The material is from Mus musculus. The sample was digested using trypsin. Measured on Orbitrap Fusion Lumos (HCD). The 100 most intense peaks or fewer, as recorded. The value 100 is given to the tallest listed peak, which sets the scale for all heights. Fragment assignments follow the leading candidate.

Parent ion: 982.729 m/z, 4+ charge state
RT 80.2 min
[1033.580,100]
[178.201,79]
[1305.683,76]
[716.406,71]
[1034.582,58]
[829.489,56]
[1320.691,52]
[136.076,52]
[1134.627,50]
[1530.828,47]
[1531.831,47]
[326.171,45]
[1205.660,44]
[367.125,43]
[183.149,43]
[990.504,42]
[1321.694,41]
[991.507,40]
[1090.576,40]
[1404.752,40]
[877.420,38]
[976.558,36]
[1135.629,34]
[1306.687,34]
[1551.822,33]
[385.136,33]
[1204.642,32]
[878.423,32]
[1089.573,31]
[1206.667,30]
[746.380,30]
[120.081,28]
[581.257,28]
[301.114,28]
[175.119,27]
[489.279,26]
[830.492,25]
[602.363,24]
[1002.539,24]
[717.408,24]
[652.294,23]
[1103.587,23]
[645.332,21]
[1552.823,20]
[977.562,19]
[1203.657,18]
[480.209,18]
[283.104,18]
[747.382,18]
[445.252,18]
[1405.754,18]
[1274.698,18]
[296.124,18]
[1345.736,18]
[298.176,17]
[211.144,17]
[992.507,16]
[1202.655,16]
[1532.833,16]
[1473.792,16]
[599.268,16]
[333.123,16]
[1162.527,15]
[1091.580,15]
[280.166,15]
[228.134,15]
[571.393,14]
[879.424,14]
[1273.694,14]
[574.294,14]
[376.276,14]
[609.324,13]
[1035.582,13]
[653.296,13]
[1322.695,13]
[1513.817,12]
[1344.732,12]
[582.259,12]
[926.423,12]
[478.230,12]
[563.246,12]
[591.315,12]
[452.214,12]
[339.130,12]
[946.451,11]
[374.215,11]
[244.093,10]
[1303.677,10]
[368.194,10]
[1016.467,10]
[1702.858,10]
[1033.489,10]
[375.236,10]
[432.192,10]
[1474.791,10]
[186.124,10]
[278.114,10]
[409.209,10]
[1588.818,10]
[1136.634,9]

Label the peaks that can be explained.
y1+ 175.119; y3+ 375.236; y4+ 489.279; y5+ 602.363; y6+ 716.406; y7+ 829.489; y8+ 976.558; y9+ 1033.580; y10+ 1134.627; y11+ 1205.660; y12+ 1320.691; y14+ 1530.828; b9+ 1033.489; b10+ 1162.527; y12-NH3+ 1303.677; b3-H2O+ 296.124; b4-H2O+ 409.209; b6-H2O+ 609.324; b9-NH3+ 1016.467; internal SPL-H2O 280.166; internal SPL 298.176; internal QGD 301.114; internal PID 326.171; internal SMN 333.123; internal VSMN 432.192; internal SLYN 478.230; imm(F) 120.081; imm(Y) 136.076; y6+ isotope 717.408; y7+ isotope 830.492; y8+ isotope 977.562; y9+ isotope 1034.582; y9+ 2nd isotope 1035.582; y10+ isotope 1135.629; y10+ 2nd isotope 1136.634; y11+ isotope 1206.667; y12+ isotope 1321.694; y12+ 2nd isotope 1322.695; y14+ isotope 1531.831; y14+ 2nd isotope 1532.833

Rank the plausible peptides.
ESPLSLYNEELVSMNVQGDYEPIDATGFININSLR (secure)